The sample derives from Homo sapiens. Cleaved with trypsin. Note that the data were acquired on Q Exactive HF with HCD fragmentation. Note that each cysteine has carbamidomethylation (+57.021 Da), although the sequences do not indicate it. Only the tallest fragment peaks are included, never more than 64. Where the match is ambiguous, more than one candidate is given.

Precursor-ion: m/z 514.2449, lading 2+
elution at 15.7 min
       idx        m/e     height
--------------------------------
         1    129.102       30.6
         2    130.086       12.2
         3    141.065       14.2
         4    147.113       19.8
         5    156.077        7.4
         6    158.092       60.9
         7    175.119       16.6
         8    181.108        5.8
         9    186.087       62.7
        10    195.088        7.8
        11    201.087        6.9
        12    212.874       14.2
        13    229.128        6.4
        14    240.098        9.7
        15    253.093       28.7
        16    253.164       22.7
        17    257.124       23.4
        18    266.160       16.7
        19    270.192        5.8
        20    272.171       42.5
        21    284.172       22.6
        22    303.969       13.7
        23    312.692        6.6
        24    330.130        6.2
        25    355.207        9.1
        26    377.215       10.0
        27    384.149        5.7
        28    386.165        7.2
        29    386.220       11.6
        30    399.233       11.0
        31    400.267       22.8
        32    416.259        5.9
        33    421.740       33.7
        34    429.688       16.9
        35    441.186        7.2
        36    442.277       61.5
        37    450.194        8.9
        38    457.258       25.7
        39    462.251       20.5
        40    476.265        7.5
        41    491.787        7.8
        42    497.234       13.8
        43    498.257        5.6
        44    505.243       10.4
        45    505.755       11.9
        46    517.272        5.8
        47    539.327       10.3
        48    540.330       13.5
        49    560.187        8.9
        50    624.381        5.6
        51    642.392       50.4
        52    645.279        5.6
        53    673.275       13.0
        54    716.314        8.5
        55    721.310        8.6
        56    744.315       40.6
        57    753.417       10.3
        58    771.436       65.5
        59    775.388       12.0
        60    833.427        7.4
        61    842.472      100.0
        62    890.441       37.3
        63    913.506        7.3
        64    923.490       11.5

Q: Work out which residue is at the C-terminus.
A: K, that is, lysine.

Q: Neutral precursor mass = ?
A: Applying (m/z − 1.00728) × 2 yields 1026.475 Da.

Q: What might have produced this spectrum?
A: HN[Deamidated]CFLAHK, very strong, 98%

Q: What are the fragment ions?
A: y1-H2O+ 129.102, y1-NH3+ 130.086, y1+ 147.113, b2+ 253.093, y2-H2O+ 266.160, y2+ 284.172, y3+ 355.207, b7++ 441.186, parent-H2O++ 505.243, b4+ 560.187, a5+ 645.279, b5+ 673.275, a6+ 716.314, b6+ 744.315, y6+ 775.388

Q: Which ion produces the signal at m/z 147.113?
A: m/z 147.113: y1+, the last residue (K), charge 1+.

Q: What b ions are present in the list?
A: b2, b4, b5, b6 and b7.

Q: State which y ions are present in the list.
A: y1, y2, y3 and y6.

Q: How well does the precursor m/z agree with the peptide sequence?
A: The m/z calculates to 514.2425, so the error is +4.6 ppm.